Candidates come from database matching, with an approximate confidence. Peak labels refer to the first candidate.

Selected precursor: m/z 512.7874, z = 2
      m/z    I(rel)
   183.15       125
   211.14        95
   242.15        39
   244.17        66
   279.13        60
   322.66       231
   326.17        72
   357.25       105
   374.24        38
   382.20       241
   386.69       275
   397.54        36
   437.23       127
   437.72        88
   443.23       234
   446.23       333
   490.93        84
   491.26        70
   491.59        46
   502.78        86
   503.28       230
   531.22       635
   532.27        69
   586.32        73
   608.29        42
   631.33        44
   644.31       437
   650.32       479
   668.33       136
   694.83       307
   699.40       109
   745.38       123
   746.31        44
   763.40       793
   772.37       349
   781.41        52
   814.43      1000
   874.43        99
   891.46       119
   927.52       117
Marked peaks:
- a2, 183.15
- b2, 211.14
- y2, 244.17
- b3, 326.17
- y3, 357.25
- y5, 586.32
- b6-H2O, 650.32
- b6, 668.33
- y6, 699.40
- b7-H2O, 763.40
- b7, 781.41
- y7, 814.43
- y8, 927.52
Putative IDs:
* PIDINDLPK (prob. 0.99)
PTMs: none
Elemental formula: C46H77N11O15
Precursor mass error: +0.2 ppm
Matched intensity: 42%
Precursor neutral mass: 1023.560 Da
Residues the ladder does not order: N5-D6, P8-K9

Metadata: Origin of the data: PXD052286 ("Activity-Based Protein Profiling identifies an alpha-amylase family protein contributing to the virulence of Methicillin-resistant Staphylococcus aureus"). Material from Staphylococcus aureus was analysed. Activity-based protein profiling was used to find active retaining glycosidases in methicillin-resistant Staphylococcus aureus as possible drug targets. Live USA300 JE2 cells were labelled with a cocktail of three biotinylated glycosidase probes or with DMSO vehicle, in three biological replicates, and the probe-bound proteins were enriched on streptavidin and identified by LC-MS/MS. Candidate enzymes were then tested by CRISPRi silencing for growth, biofilm formation and virulence. Live cells labelled with biotinylated probes (2 µM) or DMSO, lysed in RIPA, streptavidin enrichment, on-bead trypsin digestion, C18 cleanup; nanoLC C18 60 min gradient, Orbitrap Exploris 480 DDA Top20; Proteome Discoverer 2.5. Conditions of this sample: strain: USA300 JE2; material: cells; medium: tryptic soy agar with 100 mM MgCl2; time: 24 h growth; extract: streptavidin enrichment of probe-labelled proteins. The protease here was trypsin. Fragmentation | CID.